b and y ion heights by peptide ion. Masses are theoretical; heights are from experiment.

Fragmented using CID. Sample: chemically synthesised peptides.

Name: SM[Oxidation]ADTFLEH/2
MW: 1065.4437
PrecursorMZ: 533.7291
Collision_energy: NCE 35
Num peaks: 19
156.077 2 y1
235.075 29 b2
273.140 1 y4(2+)
285.119 3 y2
306.112 10 b3
381.177 1 y6(2+)
398.203 9 y3
416.695 1 y7(2+)
421.139 9 b4
490.213 10 y8(2+)
522.186 6 b5
545.272 10 y4
646.320 17 y5
669.255 3 b6
761.346 26 y6
782.339 3 b7
832.384 100 y7
911.382 3 b8
979.419 1 y8

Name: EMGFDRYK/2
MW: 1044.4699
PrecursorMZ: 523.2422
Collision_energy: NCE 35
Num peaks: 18
147.113 1 y1
261.090 8 b2
291.156 1 y4(2+)
310.176 9 y2
318.112 2 b3
364.690 7 y5(2+)
393.201 59 y6(2+)
450.189 7 b7(2+)
458.721 80 y7(2+)
465.180 6 b4
466.277 99 y3
580.207 11 b5
581.304 41 y4
728.373 14 y5
736.308 6 b6
785.394 100 y6
899.372 30 b7
916.435 6 y7

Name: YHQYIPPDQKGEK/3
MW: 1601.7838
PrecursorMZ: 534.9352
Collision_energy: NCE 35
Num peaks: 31
167.092 1 y3(2+)
215.098 3 b3(2+)
231.140 1 y4(2+)
276.155 3 y2
295.169 7 y5(2+)
301.130 12 b2
333.177 4 y3
401.698 8 b6(2+)
429.188 9 b3
449.735 69 y8(2+)
450.224 16 b7(2+)
461.272 10 y4
506.277 100 y9(2+)
507.738 28 b8(2+)
587.809 4 y10(2+)
589.330 2 y5
592.251 21 b4
635.814 2 b10(2+)
651.838 23 y11(2+)
664.325 5 b11(2+)
704.357 5 y6
705.336 38 b5
720.367 9 y12(2+)
728.846 10 b12(2+)
801.410 16 y7
802.388 5 b6
898.463 18 y8
899.441 5 b7
1011.547 1 y9
1014.468 2 b8
1174.610 1 y10

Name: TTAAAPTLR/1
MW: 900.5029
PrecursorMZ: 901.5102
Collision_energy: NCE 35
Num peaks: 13
274.140 1 b3
288.203 14 y2
345.177 9 b4
389.251 4 y3
416.214 19 b5
486.303 100 y4
513.267 9 b6
557.341 48 y5
614.314 4 b7
628.378 38 y6
699.415 49 y7
727.398 15 b8
800.462 23 y8

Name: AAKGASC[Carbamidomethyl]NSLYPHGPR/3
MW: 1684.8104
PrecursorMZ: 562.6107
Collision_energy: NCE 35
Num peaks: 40
175.119 3 y1
200.121 3 b5(2+)
233.630 19 y4(2+)
271.176 2 b3
272.172 5 y2
282.156 30 y5(2+)
323.652 1 b7(2+)
328.198 3 b4
329.193 29 y3
363.688 14 y6(2+)
380.674 3 b8(2+)
399.235 9 b5
420.230 3 y7(2+)
424.190 15 b9(2+)
463.746 3 y8(2+)
466.252 27 y4
480.732 6 b10(2+)
486.267 4 b6
520.767 6 y9(2+)
563.305 1 y5
600.783 6 y10(2+)
644.299 18 y11(2+)
646.298 3 b7
679.320 22 b13(2+)
679.817 22 y12(2+)
707.830 5 b14(2+)
708.328 100 y13(2+)
726.368 72 y6
756.357 1 b15(2+)
760.341 5 b8
772.375 15 y14(2+)
807.894 2 y15(2+)
839.452 17 y7
847.373 12 b9
926.484 4 y8
960.457 25 b10
1040.527 1 y9
1123.520 14 b11
1220.573 1 b12
1287.590 1 y11